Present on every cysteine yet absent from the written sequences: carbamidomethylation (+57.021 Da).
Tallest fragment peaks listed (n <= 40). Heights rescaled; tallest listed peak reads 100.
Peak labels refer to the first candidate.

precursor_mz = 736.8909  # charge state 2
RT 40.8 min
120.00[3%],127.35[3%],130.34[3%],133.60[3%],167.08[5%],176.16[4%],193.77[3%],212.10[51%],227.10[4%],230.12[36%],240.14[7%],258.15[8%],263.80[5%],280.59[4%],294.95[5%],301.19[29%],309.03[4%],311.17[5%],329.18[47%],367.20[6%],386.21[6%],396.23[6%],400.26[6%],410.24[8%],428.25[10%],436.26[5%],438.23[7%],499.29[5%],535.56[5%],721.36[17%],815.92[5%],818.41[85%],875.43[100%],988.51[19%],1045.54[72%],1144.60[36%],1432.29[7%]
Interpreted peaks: y3 at 367.20, y4 at 438.23, y7 at 721.36, y8 at 818.41, y9 at 875.43, y10 at 988.51, y11 at 1045.54, y12 at 1144.60, b3 at 230.12, b4 at 329.18, b5 at 428.25, b3-H2O at 212.10, b4-H2O at 311.17, b5-H2O at 410.24, a4 at 301.19, a5 at 400.26, SAV-H2O internal at 240.14, SAV internal at 258.15
Likeliest peptide: ASAVVGLGPPGEAGYK [firm, 99%]
Modified residues: none
Formula: C66H105N17O21
Precursor mass error: +0.1 ppm
Matched intensity: 87%
Backbone bonds with an ion: 9 of 15
Observed mass: 1471.767 Da
Order taken from the database: A1-A3, P10-E12, G14-K16

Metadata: In terms of species, the sample is from Homo sapiens. How were the ions fragmented? By HCD.